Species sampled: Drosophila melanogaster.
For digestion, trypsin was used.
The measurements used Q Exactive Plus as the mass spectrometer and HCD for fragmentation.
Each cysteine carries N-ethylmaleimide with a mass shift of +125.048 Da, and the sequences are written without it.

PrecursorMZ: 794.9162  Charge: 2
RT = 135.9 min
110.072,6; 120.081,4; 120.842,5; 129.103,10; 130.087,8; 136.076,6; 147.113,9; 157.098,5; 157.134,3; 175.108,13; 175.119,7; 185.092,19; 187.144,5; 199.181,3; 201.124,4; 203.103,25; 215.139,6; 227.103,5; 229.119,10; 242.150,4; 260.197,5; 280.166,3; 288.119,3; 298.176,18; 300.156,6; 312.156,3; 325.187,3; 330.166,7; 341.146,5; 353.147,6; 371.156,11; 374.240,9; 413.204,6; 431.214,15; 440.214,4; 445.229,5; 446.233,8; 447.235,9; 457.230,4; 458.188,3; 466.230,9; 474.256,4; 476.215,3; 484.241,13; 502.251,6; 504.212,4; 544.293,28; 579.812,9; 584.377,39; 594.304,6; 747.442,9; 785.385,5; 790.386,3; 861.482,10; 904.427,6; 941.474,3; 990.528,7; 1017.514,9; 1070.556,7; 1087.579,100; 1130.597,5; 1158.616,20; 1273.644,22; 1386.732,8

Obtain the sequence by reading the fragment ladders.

In neutral form, the 2+ precursor at m/z 794.9162 has a mass of 1587.818 Da.

From a start of water plus a proton (19.018), the y ions read from the C-terminal end:
y1 147.113: +128.095 = K
y2 260.197: +113.084 = L/I
y3 374.240: +114.043 = N
y5 584.377: +210.137 = a gap that fits L/I + P (order open)
y6 747.442: +163.065 = Y
y7 861.482: +114.040 = N
y8 990.528: +129.046 = E
y9 1087.579: +97.051 = P
y10 1158.616: +71.037 = A
y11 1273.644: +115.028 = D
y12 1386.732: +113.088 = L/I
From the last y ion to the intact peptide (MH+): 202.09 = a gap that fits A + M, or T + T (order open)

For the b series, read from the N-terminus and start from a proton (1.007):
b2 203.103: +202.096 = a gap that fits A + M, or T + T (order open)
b4 431.214: +228.111 = a gap that fits D + L/I, or E + V, or M + P (order open)
b5 502.251: +71.037 = A

So far the sequence reads <gap 202.096>LDAPENY<gap 210.137>NLK, with masses in place of the unread parts. L is written for L/I.

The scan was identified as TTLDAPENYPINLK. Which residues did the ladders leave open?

The gap of 202.096 is TT, calculated 202.095.
The gap of 210.137 is PI, calculated 210.137.
Peptide mass: 1587.814 Da (calculated).

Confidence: 99%
Labelled peaks:
1087.579: y9
584.377: y5
544.293: y9++
203.103: b2
1273.644: y11
1158.616: y10
185.092: b2-H2O
298.176: b3-H2O
431.214: b4
484.241: b5-H2O
175.108: a2
229.119: LD internal
861.482: y7
129.103: y1-H2O
579.812: y10++
147.113: y1
374.240: y3
747.442: y6
130.087: y1-NH3
1386.732: y12
330.166: TLD internal
1070.556: y9-NH3
990.528: y8
136.076: imm. Y
215.139: TL internal
413.204: b4-H2O
300.156: LDA internal
502.251: b5
341.146: PEN internal
260.197: y2
187.144: TL-CO internal
227.103: PE internal
474.256: a5
201.124: LD-CO internal
504.212: PENY internal
312.156: TLD-H2O internal
325.187: PIN internal